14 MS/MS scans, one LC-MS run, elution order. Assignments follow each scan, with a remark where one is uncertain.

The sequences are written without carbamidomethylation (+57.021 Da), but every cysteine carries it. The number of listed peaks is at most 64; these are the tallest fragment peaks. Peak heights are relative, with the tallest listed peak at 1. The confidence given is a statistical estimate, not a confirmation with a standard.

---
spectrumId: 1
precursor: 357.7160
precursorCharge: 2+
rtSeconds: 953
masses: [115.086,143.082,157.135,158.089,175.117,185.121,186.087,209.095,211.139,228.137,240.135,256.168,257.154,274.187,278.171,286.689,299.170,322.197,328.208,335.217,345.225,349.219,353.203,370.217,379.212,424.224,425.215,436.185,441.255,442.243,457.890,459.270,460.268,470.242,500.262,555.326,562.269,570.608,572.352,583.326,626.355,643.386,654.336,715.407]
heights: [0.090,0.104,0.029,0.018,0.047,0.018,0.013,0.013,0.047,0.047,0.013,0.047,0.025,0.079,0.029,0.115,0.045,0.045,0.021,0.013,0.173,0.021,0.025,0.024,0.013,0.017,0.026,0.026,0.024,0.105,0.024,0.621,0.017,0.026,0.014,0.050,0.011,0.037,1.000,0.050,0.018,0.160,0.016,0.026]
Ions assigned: y5 (572.352); y4 (459.270); y3 (345.225); y6 (643.386); y4-NH3 (442.243); b2 (143.082); a2 (115.086); y2 (274.187); y5-NH3 (555.326); y1 (175.117); b3 (256.168); y6(2+) (322.197); internal-ALN (299.170); y5-NH3(2+) (278.171); y4-H2O (441.255); y6-NH3 (626.355); y1-NH3 (158.089); b5-NH3 (424.224); internal-NA (186.087)
Best match: AALNAVR, very strong
Formula: C30H55N11O9; Share of listed intensity explained: 79%; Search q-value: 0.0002

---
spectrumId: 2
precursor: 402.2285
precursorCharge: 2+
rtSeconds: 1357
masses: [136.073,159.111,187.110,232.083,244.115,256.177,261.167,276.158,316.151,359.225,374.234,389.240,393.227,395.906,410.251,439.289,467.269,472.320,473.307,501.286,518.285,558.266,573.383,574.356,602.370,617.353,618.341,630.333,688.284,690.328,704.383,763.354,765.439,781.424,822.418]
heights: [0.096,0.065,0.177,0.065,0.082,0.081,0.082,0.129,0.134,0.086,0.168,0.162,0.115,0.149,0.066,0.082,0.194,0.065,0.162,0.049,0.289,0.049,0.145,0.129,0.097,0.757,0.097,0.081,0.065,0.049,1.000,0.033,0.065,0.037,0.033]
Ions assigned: y6 (704.383); y5 (617.353); y4 (518.285); b2 (187.110); y3 (389.240); internal-SVE (316.151); y2 (276.158); parent-H2O(2+) (393.227); a2 (159.111)
Best match: VSVEIEK, strong
Formula: C35H62N8O13; Share of listed intensity explained: 55%

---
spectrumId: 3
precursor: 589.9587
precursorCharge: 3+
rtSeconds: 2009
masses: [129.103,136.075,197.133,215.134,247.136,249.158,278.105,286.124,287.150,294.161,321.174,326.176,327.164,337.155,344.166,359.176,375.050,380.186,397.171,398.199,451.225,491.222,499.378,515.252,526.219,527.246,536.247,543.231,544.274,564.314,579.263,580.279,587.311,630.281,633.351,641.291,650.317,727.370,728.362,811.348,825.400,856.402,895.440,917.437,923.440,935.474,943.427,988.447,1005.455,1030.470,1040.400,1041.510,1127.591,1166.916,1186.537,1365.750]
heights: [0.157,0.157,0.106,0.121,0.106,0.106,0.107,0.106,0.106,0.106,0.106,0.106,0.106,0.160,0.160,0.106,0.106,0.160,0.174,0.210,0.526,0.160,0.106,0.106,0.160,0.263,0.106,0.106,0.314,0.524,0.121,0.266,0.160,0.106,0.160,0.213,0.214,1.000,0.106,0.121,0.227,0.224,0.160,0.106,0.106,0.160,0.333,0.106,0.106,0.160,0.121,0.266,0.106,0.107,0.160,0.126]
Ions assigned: y5 (727.370); y3 (451.225); y4 (564.314); y7 (943.427); b5 (544.274); b5-NH3 (527.246); b8 (825.400); y6 (856.402); b12-H2O(2+) (650.317); y8 (1030.470); b11-H2O (1186.537); internal-QGPP (380.186); immonium Y (136.075)
Best match: KTEQGPPSSEYIFER, strong
Formula: C78H118N20O27; Share of listed intensity explained: 43%; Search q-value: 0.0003; Protein: Ornithine aminotransferase, mitochondrial (Oat, P29758)

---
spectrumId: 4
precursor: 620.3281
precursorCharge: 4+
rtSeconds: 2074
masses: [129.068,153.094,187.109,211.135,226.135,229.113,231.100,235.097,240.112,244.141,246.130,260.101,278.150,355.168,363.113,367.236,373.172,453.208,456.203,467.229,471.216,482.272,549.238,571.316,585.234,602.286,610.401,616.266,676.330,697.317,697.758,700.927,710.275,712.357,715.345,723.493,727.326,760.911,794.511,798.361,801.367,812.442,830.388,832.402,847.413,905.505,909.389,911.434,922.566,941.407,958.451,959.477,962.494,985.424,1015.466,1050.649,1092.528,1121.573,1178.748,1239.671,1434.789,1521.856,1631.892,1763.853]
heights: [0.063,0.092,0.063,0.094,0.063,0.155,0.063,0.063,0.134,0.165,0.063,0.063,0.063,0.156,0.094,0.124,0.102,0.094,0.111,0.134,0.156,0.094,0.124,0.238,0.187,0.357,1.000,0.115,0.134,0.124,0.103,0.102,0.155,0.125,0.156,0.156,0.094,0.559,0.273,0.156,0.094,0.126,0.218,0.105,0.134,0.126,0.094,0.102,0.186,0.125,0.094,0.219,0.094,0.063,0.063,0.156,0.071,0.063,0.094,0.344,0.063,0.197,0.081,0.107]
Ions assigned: y5 (610.401); y13(2+) (760.911); b5 (602.286); y7 (794.511); b7 (830.388); y8 (922.566); b3-H2O (355.168); b8-NH3(2+) (471.216); y6 (723.493); y9 (1050.649); b8-NH3 (941.407); b4-H2O (456.203); b3 (373.172); b8 (958.451); y14-NH3 (1631.892)
Best match: KDETQLDQPMNQQQALPIRPK, strong
Formula: C105H176N32O35S; Share of listed intensity explained: 40%; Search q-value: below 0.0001; Protein: Multidrug and toxin extrusion protein 1 (Slc47a1, Q8K0H1)

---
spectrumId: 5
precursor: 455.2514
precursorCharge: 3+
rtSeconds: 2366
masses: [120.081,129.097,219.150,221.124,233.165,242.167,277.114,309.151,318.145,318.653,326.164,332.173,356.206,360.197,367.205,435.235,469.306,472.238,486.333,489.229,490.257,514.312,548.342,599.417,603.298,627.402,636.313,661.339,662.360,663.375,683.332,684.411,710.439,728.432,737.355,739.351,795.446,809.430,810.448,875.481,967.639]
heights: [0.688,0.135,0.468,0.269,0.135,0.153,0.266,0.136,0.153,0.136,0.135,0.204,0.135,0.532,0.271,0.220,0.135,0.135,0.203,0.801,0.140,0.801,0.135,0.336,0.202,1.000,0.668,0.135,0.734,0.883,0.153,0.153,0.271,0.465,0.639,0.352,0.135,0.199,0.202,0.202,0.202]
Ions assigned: b5 (627.402); b4 (514.312); immonium F (120.081); y5 (636.313); y6 (737.355); y3 (360.197); b6 (728.432); b6-H2O (710.439); y8-H2O(2+) (490.257); y5(2+) (318.653)
Best match: RPIFITFEGQR, strong
Formula: C63H98N18O16; Share of listed intensity explained: 40%; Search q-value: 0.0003; Protein: Single Ig IL-1-related receptor (Sigirr, Q9JLZ8)

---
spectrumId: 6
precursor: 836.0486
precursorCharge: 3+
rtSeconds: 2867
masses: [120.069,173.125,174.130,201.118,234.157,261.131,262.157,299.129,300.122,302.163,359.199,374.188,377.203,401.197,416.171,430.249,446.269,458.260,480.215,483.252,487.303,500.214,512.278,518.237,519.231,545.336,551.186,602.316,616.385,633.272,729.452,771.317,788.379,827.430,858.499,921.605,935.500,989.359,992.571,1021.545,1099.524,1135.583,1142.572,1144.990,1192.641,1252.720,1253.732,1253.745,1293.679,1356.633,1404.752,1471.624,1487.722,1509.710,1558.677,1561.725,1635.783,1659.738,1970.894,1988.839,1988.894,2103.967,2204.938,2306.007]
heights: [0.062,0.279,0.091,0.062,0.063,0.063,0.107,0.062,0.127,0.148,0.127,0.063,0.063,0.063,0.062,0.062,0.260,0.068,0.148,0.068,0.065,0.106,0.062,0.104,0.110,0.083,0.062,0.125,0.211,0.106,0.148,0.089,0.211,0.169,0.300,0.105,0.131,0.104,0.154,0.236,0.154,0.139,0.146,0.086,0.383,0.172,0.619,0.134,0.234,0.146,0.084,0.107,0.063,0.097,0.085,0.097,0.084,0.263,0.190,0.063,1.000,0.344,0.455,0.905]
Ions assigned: y17 (1988.894); y20 (2306.007); y19 (2204.938); y14 (1659.738); y17-H2O (1970.894); y11 (1356.633); y5 (602.316); b5 (518.237); y20-NH3(2+) (1144.990); y13 (1558.677); y4 (487.303)
Best match: SITTDPTMTSDNGSYFWDRPSK, strong
Formula: C108H160N28O39S; Share of listed intensity explained: 32%; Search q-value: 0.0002; Protein: Meprin A subunit beta (Mep1b, Q61847)

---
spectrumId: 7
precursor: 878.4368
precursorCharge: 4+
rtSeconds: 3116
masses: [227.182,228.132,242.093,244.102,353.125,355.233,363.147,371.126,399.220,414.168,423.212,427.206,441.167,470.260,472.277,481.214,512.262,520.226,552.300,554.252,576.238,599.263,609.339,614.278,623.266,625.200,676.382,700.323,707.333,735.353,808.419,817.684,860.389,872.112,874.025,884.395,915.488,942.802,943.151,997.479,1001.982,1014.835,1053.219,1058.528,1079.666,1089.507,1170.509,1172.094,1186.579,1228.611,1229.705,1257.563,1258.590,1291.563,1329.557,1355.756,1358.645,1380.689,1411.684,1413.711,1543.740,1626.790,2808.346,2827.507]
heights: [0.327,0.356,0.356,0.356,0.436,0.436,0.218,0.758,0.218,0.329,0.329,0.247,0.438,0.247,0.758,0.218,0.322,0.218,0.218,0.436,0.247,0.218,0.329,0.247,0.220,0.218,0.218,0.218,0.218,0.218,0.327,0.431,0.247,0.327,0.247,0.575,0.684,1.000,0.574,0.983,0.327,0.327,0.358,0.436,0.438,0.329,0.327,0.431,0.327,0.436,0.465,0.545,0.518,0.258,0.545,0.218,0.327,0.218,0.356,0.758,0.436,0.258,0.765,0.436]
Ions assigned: y25(3+) (942.802); y8 (997.479); y25-H2O (2808.346); y4 (472.277); y25(2+) (1413.711); y7 (884.395); y10 (1258.590); b3 (355.233); y21(2+) (1228.611); y13 (1543.740); y4-NH3(2+) (228.132); y12-NH3 (1411.684); y5 (609.339); y23(3+) (872.112); y17(2+) (1001.982); b4 (470.260); y6-NH3 (707.333)
Best match: LLQDSGAPDGTLNIIHGQHDAVNFICDHPDIK, strong
Formula: C152H236N44O50S; Share of listed intensity explained: 36%; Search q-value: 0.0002; Protein: Methylmalonate-semialdehyde/malonate-semialdehyde dehydrogenase [acylating], mitochondrial (Aldh6a1, Q9EQ20)

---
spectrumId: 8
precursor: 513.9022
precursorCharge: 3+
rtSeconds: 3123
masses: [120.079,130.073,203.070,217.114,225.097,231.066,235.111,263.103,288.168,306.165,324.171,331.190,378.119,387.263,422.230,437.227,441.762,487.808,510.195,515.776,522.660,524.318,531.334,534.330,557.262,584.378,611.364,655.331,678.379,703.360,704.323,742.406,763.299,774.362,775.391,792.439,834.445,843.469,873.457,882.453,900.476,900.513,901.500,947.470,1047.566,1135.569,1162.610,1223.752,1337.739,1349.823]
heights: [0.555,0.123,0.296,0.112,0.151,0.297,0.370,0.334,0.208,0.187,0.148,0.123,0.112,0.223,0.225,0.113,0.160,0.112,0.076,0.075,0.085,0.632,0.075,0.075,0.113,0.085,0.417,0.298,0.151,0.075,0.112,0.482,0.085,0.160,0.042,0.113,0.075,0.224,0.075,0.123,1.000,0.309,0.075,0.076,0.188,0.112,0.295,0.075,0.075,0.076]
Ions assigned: y8 (900.476); y6 (742.406); y5 (611.364); y11(2+) (655.331); a2 (203.070); y7(2+) (422.230); internal-SHV (324.171); y12-NH3(2+) (704.323)
Best match: DDFDFGTMSHVIR, strong
Formula: C67H98N18O22S; Share of listed intensity explained: 30%; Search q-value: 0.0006; Protein: NAD(P) transhydrogenase, mitochondrial (Nnt, Q61941)

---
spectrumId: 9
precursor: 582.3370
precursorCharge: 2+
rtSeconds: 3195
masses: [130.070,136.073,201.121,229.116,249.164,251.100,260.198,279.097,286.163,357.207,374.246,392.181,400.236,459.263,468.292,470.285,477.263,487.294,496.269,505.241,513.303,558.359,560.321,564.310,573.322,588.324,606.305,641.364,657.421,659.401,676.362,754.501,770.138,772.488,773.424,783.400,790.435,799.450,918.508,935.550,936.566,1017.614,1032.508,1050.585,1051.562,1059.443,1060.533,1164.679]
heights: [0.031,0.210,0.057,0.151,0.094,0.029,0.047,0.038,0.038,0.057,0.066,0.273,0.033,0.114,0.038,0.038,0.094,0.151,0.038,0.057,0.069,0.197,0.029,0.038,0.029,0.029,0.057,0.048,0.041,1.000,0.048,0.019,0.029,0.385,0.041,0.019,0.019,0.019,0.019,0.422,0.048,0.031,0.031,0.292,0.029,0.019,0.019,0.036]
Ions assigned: y6 (659.401); y8 (935.550); y7 (772.488); y9 (1050.585); b3 (392.181); immonium Y (136.073); y5 (558.359); b2 (229.116); y3 (374.246); y3-NH3 (357.207); a2 (201.121); b5 (606.305); y2 (260.198); internal-DY (279.097); internal-DY-CO (251.100); parent-H2O(2+) (573.322); b7 (790.435)
Best match: LDYITALNIK, very strong
Formula: C54H90N12O16; Share of listed intensity explained: 71%; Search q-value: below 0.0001; Protein: Amino acid transporter heavy chain SLC3A1 (Slc3a1, Q91WV7)

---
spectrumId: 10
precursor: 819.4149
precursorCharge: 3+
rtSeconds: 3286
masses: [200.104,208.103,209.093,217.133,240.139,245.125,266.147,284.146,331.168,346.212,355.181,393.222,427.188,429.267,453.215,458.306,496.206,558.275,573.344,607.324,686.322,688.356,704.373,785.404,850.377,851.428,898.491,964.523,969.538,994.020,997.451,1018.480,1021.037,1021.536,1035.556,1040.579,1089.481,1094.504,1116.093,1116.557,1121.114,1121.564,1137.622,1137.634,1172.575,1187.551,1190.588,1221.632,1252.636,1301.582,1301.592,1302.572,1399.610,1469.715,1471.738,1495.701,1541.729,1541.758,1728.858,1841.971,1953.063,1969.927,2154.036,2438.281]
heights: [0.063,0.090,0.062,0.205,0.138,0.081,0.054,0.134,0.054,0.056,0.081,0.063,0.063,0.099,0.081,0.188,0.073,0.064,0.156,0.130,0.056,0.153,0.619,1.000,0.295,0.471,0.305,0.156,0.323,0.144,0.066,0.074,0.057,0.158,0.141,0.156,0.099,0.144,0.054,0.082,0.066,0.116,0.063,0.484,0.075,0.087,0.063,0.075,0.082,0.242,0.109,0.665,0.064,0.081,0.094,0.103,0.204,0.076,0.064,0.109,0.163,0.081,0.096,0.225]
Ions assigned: y7 (785.404); b13-NH3 (1302.572); y17-H2O(2+) (851.428); y9 (969.538); y8 (898.491); internal-PF-CO (217.133); b16-NH3 (1541.729); y4 (458.306); y5 (573.344); y10 (1040.579); y6 (688.356); b13-H2O (1301.592); y15 (1495.701); b2-H2O (208.103); b12-NH3 (1187.551); y12 (1252.636); y20-NH3 (1969.927); internal-PF (245.125); b4-NH3 (453.215); b14-NH3 (1399.610); b11-H2O(2+) (558.275); y11 (1137.622); b2-NH3 (209.093)
Best match: QPPFPGLSHGDADPAALPDDVALR, strong
Formula: C109H166N30O35; Share of listed intensity explained: 48%; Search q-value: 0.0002; Protein: Acyl-coenzyme A diphosphatase NUDT19 (Nudt19, P11930)

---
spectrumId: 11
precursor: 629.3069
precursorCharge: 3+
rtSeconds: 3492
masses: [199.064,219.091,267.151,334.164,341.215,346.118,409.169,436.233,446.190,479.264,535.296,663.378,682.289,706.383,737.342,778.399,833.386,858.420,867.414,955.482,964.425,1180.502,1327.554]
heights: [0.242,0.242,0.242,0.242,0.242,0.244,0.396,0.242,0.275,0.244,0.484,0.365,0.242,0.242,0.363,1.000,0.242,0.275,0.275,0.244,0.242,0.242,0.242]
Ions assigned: y6 (778.399); y4 (535.296); b3 (341.215); y3 (436.233); b6 (706.383); y8 (964.425); y10 (1180.502)
Best match: IINAFFSEGEDQVNFR, strong
Formula: C85H124N22O27; Share of listed intensity explained: 38%; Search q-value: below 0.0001; Protein: Calcineurin B homologous protein 1 (Chp1, P61022)

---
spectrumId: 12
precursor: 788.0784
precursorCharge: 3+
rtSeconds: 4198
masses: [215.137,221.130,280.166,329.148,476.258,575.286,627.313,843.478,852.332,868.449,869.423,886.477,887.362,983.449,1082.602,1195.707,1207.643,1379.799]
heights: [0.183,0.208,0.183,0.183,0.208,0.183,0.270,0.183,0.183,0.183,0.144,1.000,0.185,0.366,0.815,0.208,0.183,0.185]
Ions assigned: y8 (886.477); y10 (1082.602); b8 (983.449); a2 (221.130); y11 (1195.707); y13 (1379.799)
Best match: TFQYQDSLPSLPVPALEESLK, weak

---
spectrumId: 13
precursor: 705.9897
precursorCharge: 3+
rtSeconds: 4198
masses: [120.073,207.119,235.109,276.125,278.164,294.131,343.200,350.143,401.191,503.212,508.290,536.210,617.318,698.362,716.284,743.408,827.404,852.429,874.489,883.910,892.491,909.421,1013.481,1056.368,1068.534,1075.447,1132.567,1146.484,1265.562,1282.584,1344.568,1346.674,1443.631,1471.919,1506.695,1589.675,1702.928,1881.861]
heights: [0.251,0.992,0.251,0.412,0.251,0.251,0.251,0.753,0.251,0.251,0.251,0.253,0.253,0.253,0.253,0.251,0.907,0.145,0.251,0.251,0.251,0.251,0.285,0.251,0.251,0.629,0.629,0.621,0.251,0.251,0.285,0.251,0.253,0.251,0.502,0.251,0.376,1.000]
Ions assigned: y16 (1881.861); b3 (350.143); y10 (1132.567); y13 (1506.695); b2 (235.109); y4 (508.290); y15(2+) (883.910); y12 (1346.674)
Best match: SFDIFCDVGHMALDTLM(+15.99)K, moderate; alternatively SFDIFCDVGHM(+15.99)ALDTLMK, very weak
Protein: Cytochrome P450 4B1 (Cyp4b1, Q64462)

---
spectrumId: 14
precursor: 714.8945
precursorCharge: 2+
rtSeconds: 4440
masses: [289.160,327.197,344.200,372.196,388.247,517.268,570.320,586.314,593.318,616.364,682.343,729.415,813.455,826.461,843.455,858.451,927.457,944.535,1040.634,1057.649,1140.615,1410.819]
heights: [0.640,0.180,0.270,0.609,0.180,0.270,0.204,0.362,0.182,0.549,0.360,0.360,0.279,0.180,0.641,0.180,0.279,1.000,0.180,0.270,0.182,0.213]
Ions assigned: y8 (843.455); y3 (289.160); b3 (372.196); b5 (586.314); b6-H2O (682.343); y7 (729.415); b7 (813.455); a3 (344.200); y5 (517.268); b10 (1140.615); internal-NLV (327.197)
Best match: (-17.03)-QFLLTNLVEVGGR, very strong
Formula: C65H105N17O19; Share of listed intensity explained: 55%; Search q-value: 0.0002; Protein: sn-1-specific diacylglycerol lipase ABHD11 (Abhd11, Q8K4F5)

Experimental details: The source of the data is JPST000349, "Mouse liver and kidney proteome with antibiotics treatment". Material from Mus musculus was analysed. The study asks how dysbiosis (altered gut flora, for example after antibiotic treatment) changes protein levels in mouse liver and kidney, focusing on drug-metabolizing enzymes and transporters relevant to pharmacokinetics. The digesting enzyme was trypsin. What were the spectra measured on? TripleTOF 5600.